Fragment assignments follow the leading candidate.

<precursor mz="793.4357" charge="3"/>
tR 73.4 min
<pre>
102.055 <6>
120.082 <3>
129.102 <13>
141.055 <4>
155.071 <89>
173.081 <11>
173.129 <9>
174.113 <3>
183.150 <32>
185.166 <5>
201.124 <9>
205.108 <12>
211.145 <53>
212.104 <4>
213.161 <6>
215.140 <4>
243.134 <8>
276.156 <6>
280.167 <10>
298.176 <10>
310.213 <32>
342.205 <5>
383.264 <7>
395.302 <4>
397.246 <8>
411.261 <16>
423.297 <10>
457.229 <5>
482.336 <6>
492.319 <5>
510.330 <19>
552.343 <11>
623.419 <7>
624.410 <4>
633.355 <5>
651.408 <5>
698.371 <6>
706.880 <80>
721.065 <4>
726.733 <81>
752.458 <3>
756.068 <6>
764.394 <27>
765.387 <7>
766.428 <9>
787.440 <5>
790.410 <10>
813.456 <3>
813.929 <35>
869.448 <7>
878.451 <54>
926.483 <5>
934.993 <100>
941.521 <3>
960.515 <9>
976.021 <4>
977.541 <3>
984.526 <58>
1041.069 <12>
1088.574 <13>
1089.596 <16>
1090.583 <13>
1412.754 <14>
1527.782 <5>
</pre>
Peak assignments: 276.156 (y2); 790.410 (y6); 960.515 (y8); 1088.574 (y9); 1412.754 (y12); 706.880 (y12 2+); 1527.782 (y13); 764.394 (y13 2+); 813.929 (y14 2+); 878.451 (y15 2+); 934.993 (y16 2+); 984.526 (y17 2+); 1041.069 (y18 2+); 1089.596 (y19 2+); 726.733 (y19 3+); 201.124 (b2); 298.176 (b3); 411.261 (b4); 510.330 (b5); 623.419 (b6); 752.458 (b7); 698.371 (y12-NH3 2+); 869.448 (y15-H2O 2+); 926.483 (y16-NH3 2+); 976.021 (y17-NH3 2+); 280.167 (b3-H2O); 492.319 (b5-H2O); 173.129 (a2); 383.264 (a4); 482.336 (a5); 787.440 (parent-H2O 3+); 183.150 (internal PL-CO); 185.166 (internal LV-CO); 211.145 (internal PL); 212.104 (internal PN); 213.161 (internal LV); 215.140 (internal LE-CO); 243.134 (internal LE); 310.213 (internal PLV); 342.205 (internal VLE); 397.246 (internal SPLV); 423.297 (internal PLVL); 457.229 (internal LEVD); 552.343 (internal PLVLE); 651.408 (internal PLVLEV); 102.055 (immonium E)
Interpretation: LSPLVLEVDPNIQAVRTQEKE (secure)
PTMs: none
Precursor error: -0.0 ppm
Matched intensity: 81%
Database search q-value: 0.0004
Protein match: Keratin, type II cytoskeletal 8 (KRT8, P05787)
Position in protein: 73-93
Taxon: Homo sapiens

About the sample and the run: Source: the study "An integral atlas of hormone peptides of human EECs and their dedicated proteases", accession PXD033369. Species sampled: Homo sapiens. Human ileum-derived organoids with doxycycline-inducible NEUROG3 were differentiated into enteroendocrine cells to study prohormone processing. CRISPR-Cas9 knockouts of hormone-processing proteases (PCSK1, PCSK2, PCSK1/PCSK2, CPE, CPB1 and others) were compared with parental and wild-type sibling clones by peptidomics of intracellular lysates and stimulated secretomes, in technical triplicates. Experimental condition: genotype: wild type. The peptides were measured without protease digestion. Instrument = Orbitrap Exploris 480.